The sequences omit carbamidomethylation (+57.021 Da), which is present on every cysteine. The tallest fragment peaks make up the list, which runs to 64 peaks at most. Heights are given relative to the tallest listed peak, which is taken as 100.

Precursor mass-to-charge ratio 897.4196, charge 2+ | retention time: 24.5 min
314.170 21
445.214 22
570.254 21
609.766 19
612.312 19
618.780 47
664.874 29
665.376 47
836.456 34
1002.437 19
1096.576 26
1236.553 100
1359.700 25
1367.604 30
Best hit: IEAIMPHTECPPNER
Est. probability: 90%
Precursor error: +0.6 ppm; Intensity explained: 65%; Cleavages seen: 6 of 14; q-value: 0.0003; Protein: Transcription termination/antitermination protein NusA (nusA, A0A0D8FWS4); Stretches of unproven order: I1-A3, T8-C10, P11-R15
Assigned peaks:
314.170 21 b3
445.214 22 internal EAIM
570.254 21 y9(2+)
609.766 19 y10-H2O(2+)
612.312 19 y5
618.780 47 y10(2+)
664.874 29 ?
665.376 47 ?
836.456 34 ?
1002.437 19 y8
1096.576 26 ?
1236.553 100 y10
1359.700 25 ?
1367.604 30 y11

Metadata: This one is from Ferrimicrobium acidiphilum DSM 19497. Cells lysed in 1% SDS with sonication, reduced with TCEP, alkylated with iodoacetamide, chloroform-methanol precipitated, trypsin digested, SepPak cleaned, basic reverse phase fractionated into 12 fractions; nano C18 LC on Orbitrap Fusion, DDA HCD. The sample: strain: DSM 19497; material: cells. enzyme=trypsin. How were the spectra acquired? On Orbitrap Fusion, using HCD.